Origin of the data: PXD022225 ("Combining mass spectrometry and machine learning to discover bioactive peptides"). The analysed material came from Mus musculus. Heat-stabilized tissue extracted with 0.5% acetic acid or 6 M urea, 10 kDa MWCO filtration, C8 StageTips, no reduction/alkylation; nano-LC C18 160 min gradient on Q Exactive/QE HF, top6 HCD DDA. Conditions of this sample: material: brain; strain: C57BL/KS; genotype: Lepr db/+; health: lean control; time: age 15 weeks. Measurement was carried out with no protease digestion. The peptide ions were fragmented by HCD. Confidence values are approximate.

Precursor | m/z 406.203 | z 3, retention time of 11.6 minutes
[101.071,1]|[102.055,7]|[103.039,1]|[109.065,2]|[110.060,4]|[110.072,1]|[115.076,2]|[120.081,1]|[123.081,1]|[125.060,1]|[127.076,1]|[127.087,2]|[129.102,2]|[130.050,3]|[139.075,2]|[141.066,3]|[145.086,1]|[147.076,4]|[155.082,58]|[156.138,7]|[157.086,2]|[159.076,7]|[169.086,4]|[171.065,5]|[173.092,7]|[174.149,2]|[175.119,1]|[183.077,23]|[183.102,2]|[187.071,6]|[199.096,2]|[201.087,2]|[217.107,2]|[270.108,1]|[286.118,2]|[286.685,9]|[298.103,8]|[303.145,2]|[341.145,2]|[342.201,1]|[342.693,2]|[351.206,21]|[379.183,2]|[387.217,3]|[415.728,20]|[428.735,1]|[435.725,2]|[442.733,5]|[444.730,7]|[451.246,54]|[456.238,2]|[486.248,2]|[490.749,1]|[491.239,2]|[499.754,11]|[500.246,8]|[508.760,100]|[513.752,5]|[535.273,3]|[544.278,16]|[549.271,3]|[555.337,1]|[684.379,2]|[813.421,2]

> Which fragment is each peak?
147.076	y1
286.685	y4^2
351.206	y5^2
415.728	y6^2
451.246	y7^2
508.760	y8^2
544.278	y9^2
201.087	b2
130.050	y1-NH3
555.337	y4-NH3
684.379	y5-NH3
342.201	y5-H2O^2
342.693	y5-NH3^2
813.421	y6-NH3
442.733	y7-NH3^2
499.754	y8-H2O^2
500.246	y8-NH3^2
535.273	y9-H2O^2
183.077	b2-H2O
298.103	b3-H2O
102.055	a1
173.092	a2
159.076	internal AD-CO
187.071	internal AD
101.071	imm(Q)

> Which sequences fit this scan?
EADAEERRLQ, 99%

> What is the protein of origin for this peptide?
Neurosecretory protein VGF (Vgf, Q0VGU4), residues 591 to 600.

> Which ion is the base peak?
m/z 508.760 represents y8^2, namely the last 8 residues (DAEERRLQ), charge 2+.

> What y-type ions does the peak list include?
y1, y4, y5, y6, y7, y8 and y9.

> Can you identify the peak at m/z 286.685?
At m/z 286.685: y4^2, corresponding to the last 4 residues (RRLQ), charge 2+.